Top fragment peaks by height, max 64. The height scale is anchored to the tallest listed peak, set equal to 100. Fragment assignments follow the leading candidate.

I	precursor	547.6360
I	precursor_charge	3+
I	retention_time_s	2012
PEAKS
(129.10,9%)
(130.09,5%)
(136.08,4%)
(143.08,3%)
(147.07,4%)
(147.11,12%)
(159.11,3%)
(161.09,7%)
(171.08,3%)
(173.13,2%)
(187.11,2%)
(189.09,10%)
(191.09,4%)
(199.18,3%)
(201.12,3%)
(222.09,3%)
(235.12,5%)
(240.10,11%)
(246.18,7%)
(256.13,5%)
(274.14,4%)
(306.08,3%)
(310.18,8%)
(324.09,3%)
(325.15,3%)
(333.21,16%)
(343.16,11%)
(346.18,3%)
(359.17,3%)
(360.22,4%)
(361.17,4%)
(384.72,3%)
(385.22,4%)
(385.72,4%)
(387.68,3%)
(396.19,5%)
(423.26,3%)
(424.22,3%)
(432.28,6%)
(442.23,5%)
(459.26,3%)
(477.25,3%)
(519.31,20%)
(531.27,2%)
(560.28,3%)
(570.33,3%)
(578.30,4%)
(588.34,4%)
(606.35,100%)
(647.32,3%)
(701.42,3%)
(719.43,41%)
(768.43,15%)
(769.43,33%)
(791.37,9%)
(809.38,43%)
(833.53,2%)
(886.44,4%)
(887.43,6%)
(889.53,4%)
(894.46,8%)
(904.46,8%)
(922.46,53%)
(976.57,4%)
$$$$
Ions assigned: 147.11 is y(1), 246.18 is y(2), 333.21 is y(3), 432.28 is y(4), 519.31 is y(5), 606.35 is y(6), 719.43 is y(7), 360.22 is y(7)^2+, 889.53 is y(9), 976.57 is y(10), 477.25 is b(4), 578.30 is b(5), 809.38 is b(8), 922.46 is b(9), 129.10 is y(1)-18, 130.09 is y(1)-17, 588.34 is y(6)-18, 701.42 is y(7)-18, 560.28 is b(5)-18, 647.32 is b(6)-18, 791.37 is b(8)-18, 396.19 is b(8)-18^2+, 904.46 is b(9)-18, 159.11 is int SV-28, 161.09 is int TS-28, 171.08 is int TS-18, 173.13 is int IS-28, 187.11 is int SV, 189.09 is int TS, 201.12 is int IS, 256.13 is int SSV-18, 274.14 is int SSV, 361.17 is int SSVS, 136.08 is Imm-Y
Best candidate: KGYQTSSGLISSVSVK (confidence 99%)
Mods: none
Molecular formula: C71H121N19O25
Monoisotopic mass: 1639.8781 Da
Precursor error: +4.9 ppm
Matched intensity: 71%
Taxon: Homo sapiens
Measured neutral mass: 1639.886 Da
Order taken from the database: K1-Q4

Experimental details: Sample origin: Homo sapiens. Ion dissociation was performed by HCD.